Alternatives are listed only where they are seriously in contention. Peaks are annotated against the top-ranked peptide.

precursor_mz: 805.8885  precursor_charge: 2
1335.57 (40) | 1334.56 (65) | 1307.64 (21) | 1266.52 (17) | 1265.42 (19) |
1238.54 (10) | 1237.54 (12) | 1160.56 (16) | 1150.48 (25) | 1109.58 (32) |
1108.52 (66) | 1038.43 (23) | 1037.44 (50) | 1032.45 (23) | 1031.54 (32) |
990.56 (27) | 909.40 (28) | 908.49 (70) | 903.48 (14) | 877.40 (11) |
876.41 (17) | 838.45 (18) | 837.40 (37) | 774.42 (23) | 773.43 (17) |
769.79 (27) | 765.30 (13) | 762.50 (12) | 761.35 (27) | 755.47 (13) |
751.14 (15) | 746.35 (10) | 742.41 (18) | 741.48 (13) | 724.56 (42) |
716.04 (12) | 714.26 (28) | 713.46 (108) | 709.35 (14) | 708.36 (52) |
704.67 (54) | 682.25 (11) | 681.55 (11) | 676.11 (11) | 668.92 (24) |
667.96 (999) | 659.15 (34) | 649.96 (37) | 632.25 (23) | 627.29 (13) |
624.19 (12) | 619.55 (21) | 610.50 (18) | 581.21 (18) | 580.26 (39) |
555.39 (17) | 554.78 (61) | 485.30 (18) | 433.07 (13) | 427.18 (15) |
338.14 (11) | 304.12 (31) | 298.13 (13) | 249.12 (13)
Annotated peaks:
- y2 +ER, 304.12
- y4 +FE, 580.26
- y5 +K, 708.36
- y6 +E, 837.40
- y7 +A, 908.49
- y8 +E, 1037.44
- y9 +A, 1108.52
- y9^2+, 554.78
- y11 +PE, 1334.56
- y11^2+, 667.96
- y12^2+ +L, 724.56
- b7, 774.42
- b9 +EK, 1031.54
- b11 +FE, 1307.64
- a10, 1150.48
- y4 M+1, 581.21
- y5 M+1, 709.35
- y6 M+1, 838.45
- y7 M+1, 909.40
- b9 M+1, 1032.45
- y8 M+1, 1038.43
- y9 M+1, 1109.58
- y11 M+1, 1335.57
Call: YLPEAEAEKFEER
Conf.: 99%
Mods: none
Theoretical neutral mass: 1609.7624 Da
Precursor mass error: +0.0 ppm
Explained intensity: 69%
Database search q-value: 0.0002
Protein match: Glutamamyl carboxypeptidase (TCDM_07976, V5D9A3)
Protein positions: 263-275
Measured neutral mass: 1609.762 Da

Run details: The specimen is from Trypanosoma cruzi Dm28c. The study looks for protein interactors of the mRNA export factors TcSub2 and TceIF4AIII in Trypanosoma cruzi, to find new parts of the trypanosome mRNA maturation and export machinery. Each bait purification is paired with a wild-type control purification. Sample conditions: strain: Dm28c; genotype: wild type. Peptides were generated by digestion with trypsin. Instrument of acquisition: LTQ Orbitrap XL ETD. MS2 resolution: low (0.5 m/z tolerance).